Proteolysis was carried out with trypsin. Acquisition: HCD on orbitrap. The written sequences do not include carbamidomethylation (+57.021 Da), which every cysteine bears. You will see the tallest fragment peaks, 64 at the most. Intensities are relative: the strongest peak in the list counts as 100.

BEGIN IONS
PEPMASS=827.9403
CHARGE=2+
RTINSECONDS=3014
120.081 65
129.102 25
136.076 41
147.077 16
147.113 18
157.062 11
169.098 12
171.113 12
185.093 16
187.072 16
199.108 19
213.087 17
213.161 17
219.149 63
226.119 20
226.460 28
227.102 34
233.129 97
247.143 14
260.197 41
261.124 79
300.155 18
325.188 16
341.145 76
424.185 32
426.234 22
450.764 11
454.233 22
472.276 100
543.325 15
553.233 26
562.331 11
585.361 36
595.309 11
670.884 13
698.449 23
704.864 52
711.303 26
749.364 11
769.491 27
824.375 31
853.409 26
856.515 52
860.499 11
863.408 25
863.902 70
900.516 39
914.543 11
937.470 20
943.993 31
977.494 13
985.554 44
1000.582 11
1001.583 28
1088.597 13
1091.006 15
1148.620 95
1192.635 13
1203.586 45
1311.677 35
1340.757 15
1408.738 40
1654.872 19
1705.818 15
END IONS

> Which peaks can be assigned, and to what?
120.081 -> immonium F | 129.102 -> y1-H2O | 136.076 -> immonium Y | 147.113 -> y1 | 219.149 -> a2 | 247.143 -> b2 | 260.197 -> y2 | 424.185 -> internal PYY | 472.276 -> y4 | 553.233 -> internal PYYE | 585.361 -> y5 | 698.449 -> y6 | 704.864 -> y12^2 | 711.303 -> internal PYYESA | 769.491 -> y7 | 856.515 -> y8 | 985.554 -> y9 | 1148.620 -> y10 | 1311.677 -> y11 | 1408.738 -> y12 | 1654.872 -> p

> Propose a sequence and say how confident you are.
FVPYYESAILPDLK, very high

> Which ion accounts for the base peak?
m/z 472.276: y4, the last 4 residues (PDLK), charge 1+.